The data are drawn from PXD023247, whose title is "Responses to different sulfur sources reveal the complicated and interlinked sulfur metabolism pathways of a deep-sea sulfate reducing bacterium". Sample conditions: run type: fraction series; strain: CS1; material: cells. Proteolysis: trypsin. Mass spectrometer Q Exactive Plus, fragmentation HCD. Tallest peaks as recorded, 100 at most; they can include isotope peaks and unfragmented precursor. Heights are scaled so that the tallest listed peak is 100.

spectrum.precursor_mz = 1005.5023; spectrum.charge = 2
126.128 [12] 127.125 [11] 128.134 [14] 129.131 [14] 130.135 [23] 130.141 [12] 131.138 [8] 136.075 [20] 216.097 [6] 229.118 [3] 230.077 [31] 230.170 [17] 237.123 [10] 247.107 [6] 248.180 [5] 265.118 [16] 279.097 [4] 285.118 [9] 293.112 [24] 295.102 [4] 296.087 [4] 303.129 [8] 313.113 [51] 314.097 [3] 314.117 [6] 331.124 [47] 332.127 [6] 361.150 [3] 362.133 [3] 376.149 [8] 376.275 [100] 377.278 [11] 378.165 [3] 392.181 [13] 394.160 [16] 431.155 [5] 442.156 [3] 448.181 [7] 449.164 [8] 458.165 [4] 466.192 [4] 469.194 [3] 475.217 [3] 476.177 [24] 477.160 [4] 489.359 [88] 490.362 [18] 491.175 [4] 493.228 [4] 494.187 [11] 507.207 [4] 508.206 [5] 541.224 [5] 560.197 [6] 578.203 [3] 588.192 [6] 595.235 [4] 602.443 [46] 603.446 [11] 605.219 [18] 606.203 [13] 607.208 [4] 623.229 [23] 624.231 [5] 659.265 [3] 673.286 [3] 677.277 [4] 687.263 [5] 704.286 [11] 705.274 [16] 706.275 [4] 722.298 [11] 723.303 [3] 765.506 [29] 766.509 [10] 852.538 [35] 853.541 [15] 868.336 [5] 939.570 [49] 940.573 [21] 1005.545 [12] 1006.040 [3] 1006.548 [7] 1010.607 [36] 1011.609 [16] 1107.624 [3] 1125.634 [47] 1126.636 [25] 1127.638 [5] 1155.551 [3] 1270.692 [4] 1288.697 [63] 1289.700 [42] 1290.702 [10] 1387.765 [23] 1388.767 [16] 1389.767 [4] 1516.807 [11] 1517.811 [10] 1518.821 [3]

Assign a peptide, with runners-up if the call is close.
1. DNTYEVYDASSYILK(+229.16) (prob. 99%)

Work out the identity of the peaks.
126.13 tag reporter, 127.13 tag reporter, 128.13 tag reporter, 129.13 tag reporter, 130.14 tag reporter, 130.14 tag reporter, 131.14 tag reporter, 136.08 Imm-Y, 216.10 internal NT, 229.12 internal EV, 230.08 b2, 230.17 cleaved tag, 237.12 internal TY-CO, 247.11 internal TY-H2O, 265.12 internal TY, 279.10 internal YD, 293.11 internal YE, 303.13 a3, 313.11 b3-H2O, 314.10 b3-NH3, 314.12 b3-H2O isotope, 331.12 b3, 332.13 b3 isotope, 376.15 internal TYE-H2O, 376.28 y1, 377.28 y1 isotope, 378.17 internal VYD, 392.18 internal YEV, 394.16 internal TYE, 466.19 a4, 476.18 b4-H2O, 477.16 b4-NH3, 489.36 y2, 490.36 y2 isotope, 493.23 internal TYEV, 494.19 b4, 507.21 internal EVYD, 508.21 internal NTYE, 595.24 a5, 602.44 y3, 603.45 y3 isotope, 605.22 b5-H2O, 606.20 b5-NH3, 607.21 b5-NH3 isotope, 623.23 b5, 624.23 b5 isotope, 704.29 b6-H2O, 705.27 b6-NH3, 706.28 b6-NH3 isotope, 722.30 b6, 723.30 b6 isotope, 765.51 y4, 766.51 y4 isotope, 852.54 y5, 853.54 y5 isotope, 868.34 b7-NH3, 939.57 y6, 940.57 y6 isotope, 1010.61 y7, 1011.61 y7 isotope, 1107.62 y8-H2O, 1125.63 y8, 1126.64 y8 isotope, 1127.64 y8 2nd isotope, 1270.69 y9-H2O, 1288.70 y9, 1289.70 y9 isotope, 1290.70 y9 2nd isotope, 1387.77 y10, 1388.77 y10 isotope, 1389.77 y10 2nd isotope, 1516.81 y11, 1517.81 y11 isotope, 1518.82 y11 2nd isotope